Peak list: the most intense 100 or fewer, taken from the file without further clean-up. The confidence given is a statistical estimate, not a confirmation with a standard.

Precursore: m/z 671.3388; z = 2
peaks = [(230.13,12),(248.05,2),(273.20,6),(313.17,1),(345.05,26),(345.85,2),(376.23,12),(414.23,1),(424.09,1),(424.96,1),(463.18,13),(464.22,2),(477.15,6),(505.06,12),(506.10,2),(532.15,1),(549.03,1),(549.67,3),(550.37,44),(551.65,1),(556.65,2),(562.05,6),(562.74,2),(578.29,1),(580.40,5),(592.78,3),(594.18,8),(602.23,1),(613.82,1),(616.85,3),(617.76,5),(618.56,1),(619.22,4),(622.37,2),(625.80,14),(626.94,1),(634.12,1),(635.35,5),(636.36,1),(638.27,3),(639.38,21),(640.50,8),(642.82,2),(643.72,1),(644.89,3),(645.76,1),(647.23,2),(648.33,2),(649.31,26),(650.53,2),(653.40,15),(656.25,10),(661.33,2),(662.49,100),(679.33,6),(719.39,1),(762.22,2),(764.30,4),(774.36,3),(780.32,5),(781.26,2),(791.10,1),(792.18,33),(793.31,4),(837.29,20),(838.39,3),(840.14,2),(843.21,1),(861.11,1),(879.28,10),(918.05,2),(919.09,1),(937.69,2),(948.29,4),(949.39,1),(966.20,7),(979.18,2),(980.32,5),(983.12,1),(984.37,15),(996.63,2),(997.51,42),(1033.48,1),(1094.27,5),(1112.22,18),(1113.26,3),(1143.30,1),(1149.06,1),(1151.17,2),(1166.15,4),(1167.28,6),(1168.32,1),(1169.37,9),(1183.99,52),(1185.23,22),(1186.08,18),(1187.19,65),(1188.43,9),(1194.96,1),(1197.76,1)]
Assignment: [TMT6plex]-DC[Carbamidomethyl]GTESSK[TMT6plex]
How sure: secure
PTMs: a TMT 6/10/11-plex tag on the N-terminus, carbamidomethylation on C2 and a TMT 6/10/11-plex tag on K8
Chemical formula: C48[13C]8H94N12[15N]2O21S
Mass error: -1.3 ppm
Share of listed intensity explained: 46%
Observed mass: 1340.663 Da
Order taken from the database: none
Assignments:
345.05,b1
376.23,y1
463.18,y2
464.22,y2 M+1
477.15,a2
505.06,b2
506.10,b2 M+1
550.37,y3
562.05,b3
661.33,y4-H2O
662.49,prec-H2O^2+
679.33,y4
764.30,a5
774.36,b5-H2O
780.32,y5
781.26,y5 M+1
792.18,b5
793.31,b5 M+1
837.29,y6
838.39,y6 M+1
879.28,b6
948.29,b7-H2O
949.39,b7-H2O M+1
966.20,b7
980.32,y7-NH3
997.51,y7

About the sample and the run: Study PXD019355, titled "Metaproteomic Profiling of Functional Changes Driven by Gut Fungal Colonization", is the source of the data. The sample was prepared from Mus musculus. Protease: trypsin. Spectra were recorded on Orbitrap Fusion Lumos using CID fragmentation. The fragment scans are low resolution (about ±0.5 m/z).